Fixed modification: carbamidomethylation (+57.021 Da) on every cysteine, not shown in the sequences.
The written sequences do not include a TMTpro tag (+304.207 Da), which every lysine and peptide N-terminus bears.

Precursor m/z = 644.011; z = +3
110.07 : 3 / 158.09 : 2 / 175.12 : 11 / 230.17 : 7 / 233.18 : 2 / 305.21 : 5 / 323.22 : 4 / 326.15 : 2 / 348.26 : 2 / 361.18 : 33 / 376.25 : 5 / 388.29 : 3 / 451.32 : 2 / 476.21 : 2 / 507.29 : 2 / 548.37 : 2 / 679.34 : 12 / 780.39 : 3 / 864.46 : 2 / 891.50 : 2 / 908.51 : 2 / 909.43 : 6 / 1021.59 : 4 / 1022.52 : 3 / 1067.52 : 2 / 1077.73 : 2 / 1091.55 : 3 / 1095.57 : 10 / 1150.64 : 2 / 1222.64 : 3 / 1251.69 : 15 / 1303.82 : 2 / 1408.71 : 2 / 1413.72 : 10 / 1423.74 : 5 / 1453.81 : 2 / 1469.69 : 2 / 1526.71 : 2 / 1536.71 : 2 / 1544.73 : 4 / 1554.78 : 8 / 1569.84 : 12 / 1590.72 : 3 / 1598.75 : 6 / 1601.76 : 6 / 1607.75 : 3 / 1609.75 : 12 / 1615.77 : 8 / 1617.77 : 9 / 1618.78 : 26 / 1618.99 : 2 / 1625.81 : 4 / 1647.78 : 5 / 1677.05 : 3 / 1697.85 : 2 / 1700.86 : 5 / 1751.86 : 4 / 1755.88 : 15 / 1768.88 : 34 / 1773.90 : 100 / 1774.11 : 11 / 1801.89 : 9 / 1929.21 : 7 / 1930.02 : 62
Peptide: AMGDTEIKDGER [confident]
PTMs: only the fixed ones
Chemical formula: C68[13C]14H138N18[15N]4O28S
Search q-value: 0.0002
From protein: Coatomer subunit beta' (Copb2, O35142)
Order not fixed by the main ion series: G3-D4, G10-E11
Assigned peaks:
m/z 158.09: y1-17
m/z 175.12: y1
m/z 305.21: whole tag
m/z 348.26: a1
m/z 361.18: y3
m/z 376.25: b1
m/z 476.21: y4
m/z 507.29: b2
m/z 679.34: b4
m/z 780.39: b5
m/z 908.51: y5
m/z 909.43: b6
m/z 1021.59: y6
m/z 1022.52: b7
m/z 1150.64: y7
m/z 1251.69: y8
m/z 1423.74: y10
m/z 1554.78: y11
m/z 1569.84: b9
m/z 1930.02: prec

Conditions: This sample is of Rattus norvegicus origin. Conditions of this sample: material: hippocampus; time: young adult (8 weeks old at start); tmt mix: ethanol gavage and water gavage rats; fraction: 17. Proteolysis was carried out with trypsin. Data acquired on Q Exactive HF.